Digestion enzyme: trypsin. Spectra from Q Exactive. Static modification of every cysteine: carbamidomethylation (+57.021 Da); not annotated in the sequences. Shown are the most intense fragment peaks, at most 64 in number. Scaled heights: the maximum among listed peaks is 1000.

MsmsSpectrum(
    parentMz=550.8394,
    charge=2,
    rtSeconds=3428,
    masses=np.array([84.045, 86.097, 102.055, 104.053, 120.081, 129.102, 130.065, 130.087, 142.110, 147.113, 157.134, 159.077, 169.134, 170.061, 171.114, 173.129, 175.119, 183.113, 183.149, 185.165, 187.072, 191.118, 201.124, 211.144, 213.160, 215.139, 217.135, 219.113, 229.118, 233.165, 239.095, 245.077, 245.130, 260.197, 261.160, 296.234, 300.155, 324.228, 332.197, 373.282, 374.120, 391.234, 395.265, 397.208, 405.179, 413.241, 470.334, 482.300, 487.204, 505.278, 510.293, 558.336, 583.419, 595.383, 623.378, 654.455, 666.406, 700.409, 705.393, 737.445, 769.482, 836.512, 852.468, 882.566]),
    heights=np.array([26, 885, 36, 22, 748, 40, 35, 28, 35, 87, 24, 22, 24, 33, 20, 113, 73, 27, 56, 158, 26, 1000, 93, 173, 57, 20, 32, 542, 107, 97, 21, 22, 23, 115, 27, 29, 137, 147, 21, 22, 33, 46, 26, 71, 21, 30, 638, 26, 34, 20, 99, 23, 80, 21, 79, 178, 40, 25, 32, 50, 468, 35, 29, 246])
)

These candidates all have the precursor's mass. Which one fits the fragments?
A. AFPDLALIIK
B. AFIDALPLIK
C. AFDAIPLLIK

B: AFIDALPLIK. A count of matched b and y ions gives 5 for A, 10 for B and 7 for C.

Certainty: 0.99
Ion assignments:
147.113	y1
260.197	y2
373.282	y3
470.334	y4
583.419	y5
654.455	y6
769.482	y7
882.566	y8
219.113	b2
332.197	b3
129.102	y1-H2O
130.087	y1-NH3
191.118	a2
159.077	int. DA-CO
183.149	int. LP-CO
187.072	int. DA
201.124	int. ID-CO
211.144	int. LP
229.118	int. ID
233.165	int. FI-CO
261.160	int. FI
300.155	int. IDA
324.228	int. LPL
395.265	int. ALPL
397.208	int. DALP
413.241	int. IDAL
86.097	imm(L/I)
120.081	imm(F)